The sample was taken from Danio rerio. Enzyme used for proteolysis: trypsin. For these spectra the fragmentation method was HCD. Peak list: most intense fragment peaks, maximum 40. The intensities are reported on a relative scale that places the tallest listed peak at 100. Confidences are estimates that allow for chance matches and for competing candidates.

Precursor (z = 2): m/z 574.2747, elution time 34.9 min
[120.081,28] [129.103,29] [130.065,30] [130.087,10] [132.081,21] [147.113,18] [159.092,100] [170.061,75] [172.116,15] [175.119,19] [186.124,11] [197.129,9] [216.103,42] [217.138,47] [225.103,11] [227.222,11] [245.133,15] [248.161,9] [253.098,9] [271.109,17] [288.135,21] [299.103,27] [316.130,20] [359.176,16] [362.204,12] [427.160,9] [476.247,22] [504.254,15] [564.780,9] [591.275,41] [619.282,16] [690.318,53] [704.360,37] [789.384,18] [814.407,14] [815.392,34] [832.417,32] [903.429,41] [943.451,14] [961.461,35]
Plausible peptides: {"WEQIDNNTK": 0.99}
PTMs: none | Chemical formula: C49H74N14O18 | Bonds covered: 8 of 8 | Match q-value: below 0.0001 | Precursor neutral mass: 1146.535 Da
Fragment matches: 147.11 y1 | 248.16 y2 | 362.20 y3 | 476.25 y4 | 591.28 y5 | 704.36 y6 | 832.42 y7 | 961.46 y8 | 316.13 b2 | 129.10 y1-H2O | 130.09 y1-NH3 | 814.41 y7-H2O | 815.39 y7-NH3 | 943.45 y8-H2O | 427.16 b3-NH3 | 288.14 a2 | 159.09 Imm-W